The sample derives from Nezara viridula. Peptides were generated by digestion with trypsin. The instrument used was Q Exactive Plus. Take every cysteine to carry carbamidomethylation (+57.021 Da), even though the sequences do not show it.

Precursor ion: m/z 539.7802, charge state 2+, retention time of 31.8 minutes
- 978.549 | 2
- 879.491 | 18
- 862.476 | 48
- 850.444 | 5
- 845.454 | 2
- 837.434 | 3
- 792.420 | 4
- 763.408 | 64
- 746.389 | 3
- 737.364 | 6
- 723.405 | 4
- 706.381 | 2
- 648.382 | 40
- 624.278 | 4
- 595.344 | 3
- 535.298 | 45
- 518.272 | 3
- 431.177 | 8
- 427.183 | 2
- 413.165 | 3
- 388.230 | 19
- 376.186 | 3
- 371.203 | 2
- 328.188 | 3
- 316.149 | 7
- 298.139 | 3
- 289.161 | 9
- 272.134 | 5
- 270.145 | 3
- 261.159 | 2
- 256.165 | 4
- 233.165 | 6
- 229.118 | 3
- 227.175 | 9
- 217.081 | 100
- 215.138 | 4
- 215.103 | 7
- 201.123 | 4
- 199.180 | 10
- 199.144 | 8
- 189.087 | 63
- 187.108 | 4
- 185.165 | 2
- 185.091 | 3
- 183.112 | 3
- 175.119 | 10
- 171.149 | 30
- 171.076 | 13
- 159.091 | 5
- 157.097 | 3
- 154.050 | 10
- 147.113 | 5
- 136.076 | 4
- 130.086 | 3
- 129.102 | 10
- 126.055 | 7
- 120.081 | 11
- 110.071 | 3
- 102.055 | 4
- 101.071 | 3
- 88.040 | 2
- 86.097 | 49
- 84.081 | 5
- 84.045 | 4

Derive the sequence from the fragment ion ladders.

Precursor at m/z 539.7802 and 2+, hence neutral mass 1077.546 Da.

The y ions, taken from the C-terminus, build up from water plus a proton (19.018):
y1 175.119: +156.101 = R
y2 289.161: +114.042 = N
y3 388.230: +99.069 = V
y4 535.298: +147.068 = F
y5 648.382: +113.084 = L/I
y6 763.408: +115.026 = D
y7 862.476: +99.068 = V
Going from the last y ion to the whole peptide (MH+): 216.08 = a gap that could be D + T, or E + S

b series | from N-terminus | start H+ (1.007):
b2 217.081: +216.074 = a gap that could be D + T, or E + S
b3 316.149: +99.068 = V
b4 431.177: +115.028 = D

Combined: {216.074}VDLFVNR. These steps give only the mass of each gap. Any L could be I.

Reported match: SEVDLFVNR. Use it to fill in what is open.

Gap 216.074 -> SE (216.075)
Total: 1077.545 Da calculated, 1077.546 Da from the precursor.

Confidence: 0.99
Fragment ions: 217.081 = b2 | 763.408 = y6 | 189.087 = a2 | 86.097 = L/I immonium | 862.476 = y7 | 535.298 = y4 | 648.382 = y5 | 388.230 = y3 | 120.081 = F immonium | 175.119 = y1 | 289.161 = y2 | 431.177 = b4 | 316.149 = b3 | 215.103 = int VD | 233.165 = int LF-CO | 272.134 = y2-NH3 | 102.055 = E immonium | 201.123 = int EV-CO | 84.045 = E-H2O immonium | 187.108 = int VD-CO | 229.118 = int EV | 328.188 = int VDL | 376.186 = int DLF | 518.272 = y4-NH3 | 413.165 = b4-H2O | 298.139 = b3-H2O | 261.159 = int LF | 845.454 = y7-NH3 | 88.040 = D immonium | 371.203 = y3-NH3